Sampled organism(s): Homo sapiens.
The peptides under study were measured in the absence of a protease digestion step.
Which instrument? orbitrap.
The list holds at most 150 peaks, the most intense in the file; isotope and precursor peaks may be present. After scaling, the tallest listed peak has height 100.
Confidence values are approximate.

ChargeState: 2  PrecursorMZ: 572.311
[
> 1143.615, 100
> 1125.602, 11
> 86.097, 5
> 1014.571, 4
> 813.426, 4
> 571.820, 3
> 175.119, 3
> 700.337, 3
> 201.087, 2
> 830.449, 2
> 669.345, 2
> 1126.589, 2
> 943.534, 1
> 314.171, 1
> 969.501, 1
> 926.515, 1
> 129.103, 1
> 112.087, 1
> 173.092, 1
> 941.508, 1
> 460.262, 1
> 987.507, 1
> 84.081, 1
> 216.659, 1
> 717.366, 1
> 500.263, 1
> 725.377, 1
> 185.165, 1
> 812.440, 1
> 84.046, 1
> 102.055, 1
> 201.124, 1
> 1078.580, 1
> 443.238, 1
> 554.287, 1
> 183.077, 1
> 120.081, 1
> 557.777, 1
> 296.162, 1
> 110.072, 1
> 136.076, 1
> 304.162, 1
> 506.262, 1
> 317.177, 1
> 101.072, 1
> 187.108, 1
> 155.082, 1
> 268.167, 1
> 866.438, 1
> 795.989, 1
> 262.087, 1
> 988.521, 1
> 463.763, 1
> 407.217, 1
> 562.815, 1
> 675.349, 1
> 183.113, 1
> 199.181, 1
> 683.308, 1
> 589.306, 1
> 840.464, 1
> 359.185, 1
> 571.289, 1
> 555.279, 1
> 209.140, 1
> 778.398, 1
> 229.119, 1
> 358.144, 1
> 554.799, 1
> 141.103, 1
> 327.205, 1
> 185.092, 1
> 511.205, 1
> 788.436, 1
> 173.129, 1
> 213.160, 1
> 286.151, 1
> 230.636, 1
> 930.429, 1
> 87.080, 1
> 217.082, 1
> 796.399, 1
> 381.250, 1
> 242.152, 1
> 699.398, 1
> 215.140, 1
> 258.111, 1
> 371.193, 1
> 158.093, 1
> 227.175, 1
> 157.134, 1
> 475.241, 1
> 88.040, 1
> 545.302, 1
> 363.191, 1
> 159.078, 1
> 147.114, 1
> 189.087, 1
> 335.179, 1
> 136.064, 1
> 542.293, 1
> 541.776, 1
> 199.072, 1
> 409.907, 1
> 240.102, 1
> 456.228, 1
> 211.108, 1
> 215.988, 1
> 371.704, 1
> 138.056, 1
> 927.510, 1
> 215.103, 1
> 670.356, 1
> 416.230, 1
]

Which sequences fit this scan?
EAILQERER
How sure: 0.99
Next best: n/a

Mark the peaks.
1143.62 = parent, 86.10 = imm(L/I), 1014.57 = y8, 813.43 = y6-NH3, 175.12 = y1, 700.34 = y5-NH3, 201.09 = b2, 830.45 = y6, 943.53 = y7, 314.17 = b3, 969.50 = b8, 926.52 = y7-NH3, 112.09 = imm(R-NH3), 173.09 = a2, 941.51 = a8, 460.26 = y3, 717.37 = y5, 812.44 = y6-H2O, 84.05 = imm(E-H2O), 102.06 = a1, 443.24 = y3-NH3, 183.08 = b2-H2O, 296.16 = b3-H2O, 304.16 = y2, 101.07 = imm(Q), 407.22 = y6-NH3++, 589.31 = y4, 840.46 = b7, 359.19 = y5++, 286.15 = y2-H2O, 158.09 = y1-NH3

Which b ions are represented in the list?
b2, b3, b7 and b8.